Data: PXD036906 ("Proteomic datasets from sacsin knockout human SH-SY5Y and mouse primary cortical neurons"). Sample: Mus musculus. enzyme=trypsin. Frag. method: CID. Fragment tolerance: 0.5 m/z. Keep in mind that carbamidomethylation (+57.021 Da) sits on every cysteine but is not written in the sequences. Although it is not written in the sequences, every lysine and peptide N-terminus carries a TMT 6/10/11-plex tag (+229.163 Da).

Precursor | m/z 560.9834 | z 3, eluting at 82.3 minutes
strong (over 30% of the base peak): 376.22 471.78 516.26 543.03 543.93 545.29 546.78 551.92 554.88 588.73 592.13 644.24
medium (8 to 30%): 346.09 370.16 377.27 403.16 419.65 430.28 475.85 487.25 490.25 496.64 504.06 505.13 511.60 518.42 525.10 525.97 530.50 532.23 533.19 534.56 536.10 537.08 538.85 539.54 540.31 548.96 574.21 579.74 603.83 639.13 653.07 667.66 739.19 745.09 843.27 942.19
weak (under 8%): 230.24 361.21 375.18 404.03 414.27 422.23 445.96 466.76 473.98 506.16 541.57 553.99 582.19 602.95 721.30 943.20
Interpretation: LNEWAVFSEK
How sure: 99%
PTMs: only the fixed ones; Error: -0.3 ppm; Cleavages seen: 5 of 9; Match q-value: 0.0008; Protein: Nesprin-1 (Syne1, Q6ZWR6); Protein positions: 7782-7791; Observed mass: 1679.928 Da
Peaks accounted for: y4++ = 370.16; y1 = 376.22; y1 isotope = 377.27; y5++ = 419.65; b5++ = 422.23; b6++ = 471.78; y2 = 505.13; y2 isotope = 506.16; b7-H2O++ = 536.10; b7++ = 545.29; p-H2O+++ = 554.88; y3-H2O = 574.21; b8-H2O++ = 579.74; b8++ = 588.73; y3 = 592.13; b9-H2O++ = 644.24; b9++ = 653.07; y4-H2O = 721.30; y4 = 739.19; b5 = 843.27